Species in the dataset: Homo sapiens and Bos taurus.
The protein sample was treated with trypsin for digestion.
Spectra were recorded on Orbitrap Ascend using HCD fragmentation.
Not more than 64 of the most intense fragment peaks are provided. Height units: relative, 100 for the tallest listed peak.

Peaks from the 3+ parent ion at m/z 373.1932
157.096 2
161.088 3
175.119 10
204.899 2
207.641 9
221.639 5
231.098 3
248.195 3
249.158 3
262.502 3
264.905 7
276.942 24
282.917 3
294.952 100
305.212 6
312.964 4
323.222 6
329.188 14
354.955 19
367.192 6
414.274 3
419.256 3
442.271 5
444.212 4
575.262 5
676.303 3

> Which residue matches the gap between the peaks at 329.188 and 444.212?
Observed 115.024, residue mass 115.027, matched to aspartate (D).

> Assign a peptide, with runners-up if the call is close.
(+304.21)-HTMDGPR - secure

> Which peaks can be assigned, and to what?
329.188 = y3; 175.119 = y1; 367.192 = p-H2O 3+; 305.212 = cleaved tag; 575.262 = y5; 221.639 = b1 2+; 442.271 = b1; 444.212 = y4; 676.303 = y6; 414.274 = a1

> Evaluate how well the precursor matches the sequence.
Using the theoretical m/z of 373.1963, one obtains an error of -8.3 ppm.

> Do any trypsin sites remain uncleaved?
No missed sites.